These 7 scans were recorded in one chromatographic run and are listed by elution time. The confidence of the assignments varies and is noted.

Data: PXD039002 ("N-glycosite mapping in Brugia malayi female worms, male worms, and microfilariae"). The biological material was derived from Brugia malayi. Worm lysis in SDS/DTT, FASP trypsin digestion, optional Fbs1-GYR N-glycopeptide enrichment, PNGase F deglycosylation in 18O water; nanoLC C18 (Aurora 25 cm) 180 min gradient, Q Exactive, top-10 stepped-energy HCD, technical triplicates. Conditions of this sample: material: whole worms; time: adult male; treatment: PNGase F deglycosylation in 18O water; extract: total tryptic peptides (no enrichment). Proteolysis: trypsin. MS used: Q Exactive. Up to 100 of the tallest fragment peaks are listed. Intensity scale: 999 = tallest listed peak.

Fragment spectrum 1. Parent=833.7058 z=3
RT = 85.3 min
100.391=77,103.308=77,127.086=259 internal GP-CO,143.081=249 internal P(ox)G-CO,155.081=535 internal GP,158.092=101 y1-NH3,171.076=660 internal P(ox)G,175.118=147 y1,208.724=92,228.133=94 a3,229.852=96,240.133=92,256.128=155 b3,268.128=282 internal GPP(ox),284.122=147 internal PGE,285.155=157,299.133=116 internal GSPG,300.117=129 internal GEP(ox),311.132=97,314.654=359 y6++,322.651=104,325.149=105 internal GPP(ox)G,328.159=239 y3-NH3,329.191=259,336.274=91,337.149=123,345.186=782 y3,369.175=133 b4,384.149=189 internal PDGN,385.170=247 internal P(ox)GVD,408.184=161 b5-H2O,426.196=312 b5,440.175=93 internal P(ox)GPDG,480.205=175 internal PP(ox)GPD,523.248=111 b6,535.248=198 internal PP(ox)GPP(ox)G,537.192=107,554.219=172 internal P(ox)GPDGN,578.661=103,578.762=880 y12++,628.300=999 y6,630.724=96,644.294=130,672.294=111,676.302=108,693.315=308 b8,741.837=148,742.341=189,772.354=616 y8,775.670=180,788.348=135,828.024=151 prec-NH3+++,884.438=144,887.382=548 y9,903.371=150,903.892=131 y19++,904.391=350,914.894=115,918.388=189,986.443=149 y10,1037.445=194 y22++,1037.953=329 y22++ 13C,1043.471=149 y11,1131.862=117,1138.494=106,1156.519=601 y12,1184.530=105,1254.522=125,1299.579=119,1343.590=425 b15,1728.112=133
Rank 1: TGPP(ox)GPP(ox)GPP(ox)GPDGNP(ox)GVDGSPGEP(ox)GR - 0.60 or TGPP(ox)GPP(ox)GP(ox)PGPDGNP(ox)GVDGSPGEP(ox)GR - 0.10
The peaks do not settle the modification site.

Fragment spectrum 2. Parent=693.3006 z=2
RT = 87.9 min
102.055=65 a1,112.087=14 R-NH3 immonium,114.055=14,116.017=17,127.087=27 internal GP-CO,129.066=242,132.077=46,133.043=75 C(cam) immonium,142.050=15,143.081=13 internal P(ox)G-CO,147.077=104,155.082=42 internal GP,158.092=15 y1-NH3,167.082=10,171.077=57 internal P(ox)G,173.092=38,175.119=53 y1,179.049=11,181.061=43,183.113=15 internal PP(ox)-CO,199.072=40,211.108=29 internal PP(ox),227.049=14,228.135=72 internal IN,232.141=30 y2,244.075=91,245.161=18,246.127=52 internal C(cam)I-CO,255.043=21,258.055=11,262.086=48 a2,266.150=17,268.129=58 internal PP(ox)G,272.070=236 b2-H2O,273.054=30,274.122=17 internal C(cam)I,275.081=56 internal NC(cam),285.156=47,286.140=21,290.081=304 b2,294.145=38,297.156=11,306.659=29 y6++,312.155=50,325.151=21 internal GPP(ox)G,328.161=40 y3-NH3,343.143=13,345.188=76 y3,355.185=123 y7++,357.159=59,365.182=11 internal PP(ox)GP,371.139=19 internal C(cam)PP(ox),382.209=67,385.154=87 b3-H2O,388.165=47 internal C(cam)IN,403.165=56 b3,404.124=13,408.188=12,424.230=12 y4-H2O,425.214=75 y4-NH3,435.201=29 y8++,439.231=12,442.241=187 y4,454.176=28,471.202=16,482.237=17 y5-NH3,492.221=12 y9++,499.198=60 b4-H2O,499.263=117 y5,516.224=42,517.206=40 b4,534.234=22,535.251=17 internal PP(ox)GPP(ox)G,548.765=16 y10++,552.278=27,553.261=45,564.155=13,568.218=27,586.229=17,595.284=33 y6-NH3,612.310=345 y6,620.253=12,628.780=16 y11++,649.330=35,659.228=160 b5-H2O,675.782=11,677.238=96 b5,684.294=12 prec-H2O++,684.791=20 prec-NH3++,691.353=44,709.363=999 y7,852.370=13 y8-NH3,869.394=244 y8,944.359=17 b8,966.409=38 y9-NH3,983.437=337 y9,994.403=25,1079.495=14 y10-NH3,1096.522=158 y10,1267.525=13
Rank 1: EC(cam)INC(cam)PP(ox)GPP(ox)GR - 0.75

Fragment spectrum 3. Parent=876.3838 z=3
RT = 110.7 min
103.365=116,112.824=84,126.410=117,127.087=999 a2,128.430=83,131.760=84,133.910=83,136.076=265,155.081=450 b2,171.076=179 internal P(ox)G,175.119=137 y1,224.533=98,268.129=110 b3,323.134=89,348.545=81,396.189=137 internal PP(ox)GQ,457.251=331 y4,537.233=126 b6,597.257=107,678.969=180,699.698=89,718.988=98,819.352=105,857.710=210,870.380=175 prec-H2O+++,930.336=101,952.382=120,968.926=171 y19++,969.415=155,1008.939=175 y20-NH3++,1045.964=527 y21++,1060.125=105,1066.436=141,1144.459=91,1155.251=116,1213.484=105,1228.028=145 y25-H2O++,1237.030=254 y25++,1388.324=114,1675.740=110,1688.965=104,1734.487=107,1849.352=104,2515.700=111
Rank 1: GPP(ox)GPDGPP(ox)GPP(ox)GQDGEDGRP(ox)GDQGPR - 0.30

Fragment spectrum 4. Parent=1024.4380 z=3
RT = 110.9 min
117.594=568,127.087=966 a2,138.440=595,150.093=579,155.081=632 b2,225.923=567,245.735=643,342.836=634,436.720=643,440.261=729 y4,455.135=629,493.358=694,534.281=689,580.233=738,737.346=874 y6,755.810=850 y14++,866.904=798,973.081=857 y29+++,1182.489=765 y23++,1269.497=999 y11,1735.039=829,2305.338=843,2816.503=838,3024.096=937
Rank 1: GPP(ox)GPTGQP(ox)GSPGEQGQP(ox)GAP(ox)GSC(cam)DHC(cam)PPAR - 0.35

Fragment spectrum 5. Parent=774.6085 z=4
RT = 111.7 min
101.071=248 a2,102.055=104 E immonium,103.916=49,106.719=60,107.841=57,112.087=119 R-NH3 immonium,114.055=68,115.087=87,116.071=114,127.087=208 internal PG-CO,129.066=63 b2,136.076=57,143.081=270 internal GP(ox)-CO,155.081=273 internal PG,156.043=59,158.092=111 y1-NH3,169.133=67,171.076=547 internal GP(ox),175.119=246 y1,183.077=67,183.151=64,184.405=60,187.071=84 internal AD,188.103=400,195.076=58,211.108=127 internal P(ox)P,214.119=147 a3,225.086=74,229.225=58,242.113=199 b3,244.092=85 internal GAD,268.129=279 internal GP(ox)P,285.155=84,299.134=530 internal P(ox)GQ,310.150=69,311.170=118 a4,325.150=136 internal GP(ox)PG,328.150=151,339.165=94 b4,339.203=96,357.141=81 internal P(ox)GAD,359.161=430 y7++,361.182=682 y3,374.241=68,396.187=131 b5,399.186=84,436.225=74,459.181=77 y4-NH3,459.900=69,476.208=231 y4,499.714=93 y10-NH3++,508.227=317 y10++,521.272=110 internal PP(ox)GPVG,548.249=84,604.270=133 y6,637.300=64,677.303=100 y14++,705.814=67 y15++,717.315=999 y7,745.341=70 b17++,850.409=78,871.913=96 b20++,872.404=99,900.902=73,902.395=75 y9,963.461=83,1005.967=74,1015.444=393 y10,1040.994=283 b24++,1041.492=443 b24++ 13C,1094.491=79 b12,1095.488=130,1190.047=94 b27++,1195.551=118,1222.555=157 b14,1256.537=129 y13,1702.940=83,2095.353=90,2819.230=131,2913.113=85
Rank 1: AGP(ox)PGRP(ox)GNSGNAGPP(ox)GPVGPP(ox)GAP(ox)GQP(ox)GADGER - 0.65

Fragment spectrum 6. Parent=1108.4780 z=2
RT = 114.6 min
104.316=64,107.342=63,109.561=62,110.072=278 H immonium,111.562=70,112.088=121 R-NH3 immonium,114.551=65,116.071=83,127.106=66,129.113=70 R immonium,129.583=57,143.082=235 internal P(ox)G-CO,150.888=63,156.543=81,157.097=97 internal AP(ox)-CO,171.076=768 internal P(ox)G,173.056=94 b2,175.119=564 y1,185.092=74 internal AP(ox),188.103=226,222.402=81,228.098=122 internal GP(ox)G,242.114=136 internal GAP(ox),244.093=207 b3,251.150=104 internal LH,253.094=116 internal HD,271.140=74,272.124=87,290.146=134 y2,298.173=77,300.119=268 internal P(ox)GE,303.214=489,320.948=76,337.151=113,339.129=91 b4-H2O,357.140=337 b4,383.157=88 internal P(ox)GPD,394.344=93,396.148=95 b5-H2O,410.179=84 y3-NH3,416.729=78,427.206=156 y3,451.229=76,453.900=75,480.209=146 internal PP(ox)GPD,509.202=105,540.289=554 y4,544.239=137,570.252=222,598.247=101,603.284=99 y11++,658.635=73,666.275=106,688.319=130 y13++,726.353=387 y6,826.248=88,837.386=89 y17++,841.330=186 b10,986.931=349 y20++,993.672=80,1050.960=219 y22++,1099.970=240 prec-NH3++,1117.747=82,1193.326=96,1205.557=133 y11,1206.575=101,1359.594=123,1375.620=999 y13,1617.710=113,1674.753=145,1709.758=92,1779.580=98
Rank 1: DGAP(ox)GEGP(ox)GAP(ox)GPP(ox)GPDADLHDR - 0.65

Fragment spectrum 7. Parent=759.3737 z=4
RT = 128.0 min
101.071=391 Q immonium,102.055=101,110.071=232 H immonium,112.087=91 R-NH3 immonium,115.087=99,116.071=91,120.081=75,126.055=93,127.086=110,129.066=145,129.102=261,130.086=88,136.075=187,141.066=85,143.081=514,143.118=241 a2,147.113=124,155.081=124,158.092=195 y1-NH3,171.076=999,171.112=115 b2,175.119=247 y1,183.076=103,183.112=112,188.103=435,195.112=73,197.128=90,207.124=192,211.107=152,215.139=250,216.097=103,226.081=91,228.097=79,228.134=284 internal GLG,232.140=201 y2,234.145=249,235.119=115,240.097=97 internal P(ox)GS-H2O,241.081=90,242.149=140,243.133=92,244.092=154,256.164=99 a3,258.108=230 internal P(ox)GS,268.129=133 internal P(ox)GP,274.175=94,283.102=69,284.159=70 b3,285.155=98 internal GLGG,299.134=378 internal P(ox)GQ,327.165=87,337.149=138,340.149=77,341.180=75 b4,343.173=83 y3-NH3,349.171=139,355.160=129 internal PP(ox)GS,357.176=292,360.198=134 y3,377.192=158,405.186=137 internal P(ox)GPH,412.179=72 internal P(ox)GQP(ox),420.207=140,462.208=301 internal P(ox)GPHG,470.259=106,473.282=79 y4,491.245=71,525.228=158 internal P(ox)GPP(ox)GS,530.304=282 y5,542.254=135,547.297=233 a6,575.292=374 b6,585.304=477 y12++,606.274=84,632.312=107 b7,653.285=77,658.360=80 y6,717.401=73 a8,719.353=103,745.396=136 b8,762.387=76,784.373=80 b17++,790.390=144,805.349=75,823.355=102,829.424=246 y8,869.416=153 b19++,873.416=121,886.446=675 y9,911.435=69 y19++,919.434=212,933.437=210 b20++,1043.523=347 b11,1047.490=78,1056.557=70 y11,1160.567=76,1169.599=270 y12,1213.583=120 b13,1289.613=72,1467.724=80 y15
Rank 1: GLP(ox)GPHGLP(ox)GQP(ox)GPP(ox)GSP(ox)GQP(ox)GLGGNQGLQGR - 0.70